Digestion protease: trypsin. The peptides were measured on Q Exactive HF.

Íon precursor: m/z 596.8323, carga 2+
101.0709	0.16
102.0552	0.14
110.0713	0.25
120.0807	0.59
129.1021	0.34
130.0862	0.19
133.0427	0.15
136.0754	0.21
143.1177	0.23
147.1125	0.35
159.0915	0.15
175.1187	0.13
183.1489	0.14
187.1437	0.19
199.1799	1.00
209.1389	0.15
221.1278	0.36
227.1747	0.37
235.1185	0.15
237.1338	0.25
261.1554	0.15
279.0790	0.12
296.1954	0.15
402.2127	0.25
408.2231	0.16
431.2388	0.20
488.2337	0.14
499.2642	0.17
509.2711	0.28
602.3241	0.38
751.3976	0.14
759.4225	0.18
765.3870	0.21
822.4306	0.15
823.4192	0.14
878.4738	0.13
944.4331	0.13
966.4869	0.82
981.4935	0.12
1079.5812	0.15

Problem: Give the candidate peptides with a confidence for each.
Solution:
1. ILGSALETFNK (99%)

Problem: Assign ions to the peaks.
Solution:
147.1125	y1
261.1554	y2
408.2231	y3
509.2711	y4
751.3976	y6
822.4306	y7
966.4869	y9
227.1747	b2
129.1021	y1-H2O
130.0862	y1-NH3
199.1799	a2
102.0552	E immonium
120.0807	F immonium

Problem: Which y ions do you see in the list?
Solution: y1, y2, y3, y4, y6, y7 and y9.

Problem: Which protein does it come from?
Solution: WASH complex subunit 5-like (LOC116289311, A0A6P8HA80, Actinia tenebrosa), residues 971 to 981.